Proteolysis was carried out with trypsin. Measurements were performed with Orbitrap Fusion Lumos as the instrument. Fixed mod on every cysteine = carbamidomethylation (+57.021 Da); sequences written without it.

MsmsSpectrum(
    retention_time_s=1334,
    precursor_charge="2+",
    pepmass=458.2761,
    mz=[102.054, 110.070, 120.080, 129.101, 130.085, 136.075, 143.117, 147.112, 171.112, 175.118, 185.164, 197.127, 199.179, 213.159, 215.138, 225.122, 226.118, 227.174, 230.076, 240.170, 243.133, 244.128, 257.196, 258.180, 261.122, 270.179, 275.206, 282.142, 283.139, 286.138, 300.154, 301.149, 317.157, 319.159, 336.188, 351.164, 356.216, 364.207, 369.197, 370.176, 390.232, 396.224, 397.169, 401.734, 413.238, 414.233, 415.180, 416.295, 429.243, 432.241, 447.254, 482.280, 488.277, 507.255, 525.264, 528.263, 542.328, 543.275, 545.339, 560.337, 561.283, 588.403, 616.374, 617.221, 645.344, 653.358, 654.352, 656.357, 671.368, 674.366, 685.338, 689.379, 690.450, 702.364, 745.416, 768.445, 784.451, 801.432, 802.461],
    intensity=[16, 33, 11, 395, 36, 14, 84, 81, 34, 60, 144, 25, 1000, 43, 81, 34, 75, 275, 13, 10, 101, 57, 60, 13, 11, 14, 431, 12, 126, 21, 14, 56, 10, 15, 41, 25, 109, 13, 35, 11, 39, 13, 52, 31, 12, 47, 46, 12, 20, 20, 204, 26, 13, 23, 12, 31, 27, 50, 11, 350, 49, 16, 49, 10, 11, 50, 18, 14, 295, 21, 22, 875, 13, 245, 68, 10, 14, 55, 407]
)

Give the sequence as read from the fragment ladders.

Precursor: m/z 458.2761; charge: 2+; neutral mass: 914.538 Da.

Here is the y series, read from the C-terminus and starting from water plus a proton (19.018):
y1 147.112: +128.094 = K
y2 275.206: +128.094 = K
y3 390.232: +115.026 = D
y4 447.254: +57.022 = G
y5 560.337: +113.083 = L/I
y6 689.379: +129.042 = E
y7 802.461: +113.082 = L/I
Subtracting the last y ion from MH+: 113.08 = L/I

b ladder (N-terminus first), start = proton (1.007):
b2 227.174: +226.167 = tentatively L/I + L/I
b3 356.216: +129.042 = E

Matched peptide: IIELGDKK. Calculated mass: 914.544 Da. Telling L from I takes more than these masses.

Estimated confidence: very high, 99%
Marked peaks:
199.179: a2+
689.379: y6+
275.206: y2+
802.461: y7+
129.101: y1-H2O+
560.337: y5+
671.368: y6-H2O+
227.174: b2+
447.254: y4+
356.216: b3+
243.133: IE internal
147.112: y1+
215.138: IE-CO internal
257.196: y2-H2O+
244.128: DK internal
301.149: GDK internal
414.233: LGDK internal
415.180: ELGD internal
336.188: y6-H2O++
390.232: y3+
130.085: y1-NH3+
225.122: IE-H2O internal
401.734: y7++
542.328: y5-H2O+
286.138: LGD internal
429.243: y4-H2O+
102.054: Imm-E
784.451: y7-H2O+
258.180: y2-NH3+
413.238: IELG internal
Likely co-fragmented peptide: GIEAEIKR, 2+, precursor 458.26. Ions: b2+ 171.112, y1+ 175.118, b3+ 300.154, y3+ 416.295, y4+ 545.339, y5+ 616.374, y6+ 745.416